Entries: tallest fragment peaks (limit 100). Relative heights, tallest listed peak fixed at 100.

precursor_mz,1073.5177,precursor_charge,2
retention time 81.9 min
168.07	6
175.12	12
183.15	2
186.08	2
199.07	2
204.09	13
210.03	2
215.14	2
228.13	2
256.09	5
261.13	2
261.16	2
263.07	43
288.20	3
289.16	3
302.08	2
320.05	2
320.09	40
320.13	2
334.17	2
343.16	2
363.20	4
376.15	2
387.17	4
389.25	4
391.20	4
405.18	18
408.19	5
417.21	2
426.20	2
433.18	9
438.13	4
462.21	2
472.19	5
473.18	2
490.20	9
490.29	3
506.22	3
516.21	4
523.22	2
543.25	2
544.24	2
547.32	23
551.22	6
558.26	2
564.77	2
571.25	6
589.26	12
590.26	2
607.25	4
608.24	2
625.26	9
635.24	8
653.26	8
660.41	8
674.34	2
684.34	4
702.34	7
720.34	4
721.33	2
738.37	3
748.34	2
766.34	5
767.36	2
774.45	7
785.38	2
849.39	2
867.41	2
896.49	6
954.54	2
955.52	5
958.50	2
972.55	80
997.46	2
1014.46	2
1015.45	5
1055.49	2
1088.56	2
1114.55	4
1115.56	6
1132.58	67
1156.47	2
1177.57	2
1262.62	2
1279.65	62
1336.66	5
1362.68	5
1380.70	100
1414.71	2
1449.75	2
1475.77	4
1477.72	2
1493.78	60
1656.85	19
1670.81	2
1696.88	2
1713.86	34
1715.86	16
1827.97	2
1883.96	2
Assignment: M[Oxidation]DGLGYLTFC[Carbamidomethyl]PTNLGTTLR
Probability correct: 0.99
PTMs: oxidation on M1 and carbamidomethylation on C10; Elemental formula: C93H148N24O30S2; Calculated monoisotopic mass: 2145.0235 Da; Precursor mass error: -1.2 ppm; Share of listed intensity explained: 80%; Backbone bonds with an ion: 16 of 18; Source protein: Arginine kinase (DPMN_045310, A0A9D4I1A3); Measured neutral mass: 2145.021 Da
Peak identities: 1380.70 is y12; 972.55 is y9; 1132.58 is y10; 1279.65 is y11; 1493.78 is y13; 263.07 is b2; 320.09 is b3; 1713.86 is y15; 547.32 is y5; 1656.85 is y14; 405.18 is a4; 589.26 is b6-CH4SO; 175.12 is y1; 433.18 is b4; 490.20 is b5; 625.26 is a6; 635.24 is b6-H2O; 660.41 is y6; 653.26 is b6; 774.45 is y7; 702.34 is b7-CH4SO; 1115.56 is y10-NH3; 1362.68 is y12-H2O; 256.09 is b3-CH4SO; 955.52 is y9-NH3; 472.19 is b5-H2O; 766.34 is b7; 389.25 is y3; 1475.77 is y13-H2O; 391.20 is internal GLGY; 288.20 is y2; 490.29 is y4; 215.14 is internal LT; 849.39 is b8-H2O; 334.17 is internal LGY; 228.13 is internal NL; 343.16 is internal DGLG; 302.08 is b3-H2O; 1262.62 is y11-NH3; 1883.96 is y17; 1014.46 is b9; 426.20 is b5-CH4SO; 473.18 is internal C[Carbamidomethyl]PTN; 748.34 is b7-H2O; 199.07 is b2-CH4SO; 1156.47 is b10-H2O; 954.54 is y9-H2O

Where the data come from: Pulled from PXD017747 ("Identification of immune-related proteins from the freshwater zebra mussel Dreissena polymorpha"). Material from Dreissena polymorpha was analysed. The digestion used trypsin. Which instrument? Q Exactive HF.